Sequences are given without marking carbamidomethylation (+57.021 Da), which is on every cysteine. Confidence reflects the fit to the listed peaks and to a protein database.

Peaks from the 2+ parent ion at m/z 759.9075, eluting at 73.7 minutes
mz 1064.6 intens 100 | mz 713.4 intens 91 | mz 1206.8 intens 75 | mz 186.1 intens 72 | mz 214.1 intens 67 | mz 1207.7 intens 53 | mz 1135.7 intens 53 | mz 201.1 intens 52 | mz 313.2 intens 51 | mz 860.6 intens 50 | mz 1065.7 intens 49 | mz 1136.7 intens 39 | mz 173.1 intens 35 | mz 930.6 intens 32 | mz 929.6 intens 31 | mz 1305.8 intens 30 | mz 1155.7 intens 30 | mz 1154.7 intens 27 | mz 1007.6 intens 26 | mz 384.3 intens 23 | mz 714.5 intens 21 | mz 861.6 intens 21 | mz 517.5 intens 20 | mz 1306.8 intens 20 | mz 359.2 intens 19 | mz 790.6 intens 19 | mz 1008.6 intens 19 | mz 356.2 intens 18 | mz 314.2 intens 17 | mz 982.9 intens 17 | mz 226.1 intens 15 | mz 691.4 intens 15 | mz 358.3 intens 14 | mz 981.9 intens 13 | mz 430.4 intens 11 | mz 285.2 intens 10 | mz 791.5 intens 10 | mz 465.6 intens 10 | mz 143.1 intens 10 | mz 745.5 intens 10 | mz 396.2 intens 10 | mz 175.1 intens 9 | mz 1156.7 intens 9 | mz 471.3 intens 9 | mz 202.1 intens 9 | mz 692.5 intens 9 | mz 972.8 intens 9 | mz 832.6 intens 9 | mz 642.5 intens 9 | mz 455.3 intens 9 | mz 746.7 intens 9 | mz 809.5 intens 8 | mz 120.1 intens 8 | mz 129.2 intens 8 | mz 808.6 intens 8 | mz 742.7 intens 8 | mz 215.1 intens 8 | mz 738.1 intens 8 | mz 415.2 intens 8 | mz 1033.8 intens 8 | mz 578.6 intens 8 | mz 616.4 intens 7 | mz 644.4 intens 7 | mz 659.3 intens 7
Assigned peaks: y3 +PSR at 359.2, y4 +A at 430.4, y5 +S at 517.5, y6 +V at 616.4, y7 +P at 713.4, y8 +F at 860.6, y9 +F at 1007.6, y10 +G at 1064.6, y11 +A at 1135.7, y12 +A at 1206.8, y13 +V at 1305.8, b2 +NV at 214.1, b3 +V at 313.2, b4 +A at 384.3, b5 +A at 455.3, b7 +GF at 659.3, y13-H2O(2+) at 644.4, b7-NH3 at 642.5, a2 at 186.1, a3 at 285.2, imm F at 120.1, y7 M+1 at 714.5, y8 M+1 at 861.6, y9 M+1 at 1008.6, y10 M+1 at 1065.7, y11 M+1 at 1136.7, y12 M+1 at 1207.7, y13 M+1 at 1306.8
Best hit: NVVAAGFFPVSAPSR
Confidence in the match: 99%
Close rivals: none
Elemental formula: C70H107N19O19
Calculated monoisotopic mass: 1517.7991 Da
Bonds covered: 11 of 14
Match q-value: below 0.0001
Organism: Toxoplasma gondii
Order not fixed by the main ion series: N1-V2, P13-R15

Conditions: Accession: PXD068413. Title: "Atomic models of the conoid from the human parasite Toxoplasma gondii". Sample from Toxoplasma gondii. Proteolysis: trypsin. Run on Orbitrap Eclipse. Fragment tolerance: 0.5 m/z.